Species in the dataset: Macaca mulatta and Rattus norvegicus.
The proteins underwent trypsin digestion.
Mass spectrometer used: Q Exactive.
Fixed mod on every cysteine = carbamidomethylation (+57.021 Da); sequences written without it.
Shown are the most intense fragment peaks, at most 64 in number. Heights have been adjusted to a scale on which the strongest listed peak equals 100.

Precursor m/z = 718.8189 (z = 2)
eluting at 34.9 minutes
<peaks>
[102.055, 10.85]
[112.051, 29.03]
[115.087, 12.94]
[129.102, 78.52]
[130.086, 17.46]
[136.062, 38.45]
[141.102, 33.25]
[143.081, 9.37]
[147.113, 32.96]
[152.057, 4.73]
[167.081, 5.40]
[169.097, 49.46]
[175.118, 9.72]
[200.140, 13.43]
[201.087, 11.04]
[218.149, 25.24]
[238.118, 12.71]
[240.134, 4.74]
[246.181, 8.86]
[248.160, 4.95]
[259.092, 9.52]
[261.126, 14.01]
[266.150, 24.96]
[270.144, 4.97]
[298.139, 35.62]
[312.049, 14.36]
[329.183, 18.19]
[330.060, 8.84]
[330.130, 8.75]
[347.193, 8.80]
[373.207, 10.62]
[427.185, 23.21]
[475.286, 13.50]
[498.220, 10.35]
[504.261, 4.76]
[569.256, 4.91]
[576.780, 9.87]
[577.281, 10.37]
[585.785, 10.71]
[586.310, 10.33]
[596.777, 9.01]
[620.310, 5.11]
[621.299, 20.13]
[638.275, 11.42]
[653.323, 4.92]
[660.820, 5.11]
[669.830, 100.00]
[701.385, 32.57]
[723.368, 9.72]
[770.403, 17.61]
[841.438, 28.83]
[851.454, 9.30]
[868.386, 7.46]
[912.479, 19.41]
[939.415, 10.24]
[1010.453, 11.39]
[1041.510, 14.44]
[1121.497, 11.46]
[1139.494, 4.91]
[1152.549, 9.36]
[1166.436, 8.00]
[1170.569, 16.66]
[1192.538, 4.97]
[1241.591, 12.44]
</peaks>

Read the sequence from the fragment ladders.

From precursor m/z 718.8189 and charge 2+, the neutral mass comes to 1435.623 Da.

y-ion series, C-terminus onward, starting at 19.018 (water plus a proton):
y1 147.113: +128.095 = K
y2 218.149: +71.036 = A
y3 347.193: +129.044 = E
y4 475.286: +128.093 = K
y6 701.385: +226.099 = possibly E + P (order not shown)
y7 868.386: +167.001 = S(+79.97)
y8 939.415: +71.029 = A
y9 1010.453: +71.038 = A
y10 1139.494: +129.041 = E
Difference between MH+ and the last y ion: 297.14 = a gap of unknown composition

b fragments, read from the N-terminus, starting with one proton (1.007):
b2 169.097: +168.090 = possibly A + P (order not shown)
b3 298.139: +129.042 = E
b4 427.185: +129.046 = E
b5 498.220: +71.035 = A
b6 569.256: +71.036 = A

Combined: <168.090>EEAAS(ph)<226.099>KEAK. These steps give only the mass of each gap.

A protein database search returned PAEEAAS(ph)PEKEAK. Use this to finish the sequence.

PA weighs 168.090, for the gap of 168.090.
PE weighs 226.095, for the gap of 226.099.
Whole peptide: calculated 1435.623 Da, measured 1435.623.

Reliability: confident
Fragment matches: y1 at 147.113; y2 at 218.149; y3 at 347.193; y4 at 475.286; y6 at 701.385; y7 at 868.386; y8 at 939.415; y9 at 1010.453; y10 at 1139.494; b2 at 169.097; b3 at 298.139; b4 at 427.185; b5 at 498.220; b6 at 569.256; y1-H2O at 129.102; y1-NH3 at 130.086; y2-H2O at 200.140; y3-H2O at 329.183; y5-H2O at 586.310; y7-H3PO4 at 770.403; y8-H3PO4 at 841.438; y9-H3PO4 at 912.479; y10-H3PO4 at 1041.510; y11-H3PO4 at 1170.569; y11-H3PO4 2+ at 585.785; y12-H3PO4 at 1241.591; y12-H3PO4 2+ at 621.299; b7-H3PO4 at 638.275; b11-H3PO4 at 1121.497; b12-H3PO4 at 1192.538; b12-H3PO4 2+ at 596.777; a2 at 141.102; a3 at 270.144; prec-H3PO4 2+ at 669.830; int(AA-CO) at 115.087; int(AA) at 143.081; int(AE) at 201.087; int(EE) at 259.092; int(AEE) at 330.130; E immonium at 102.055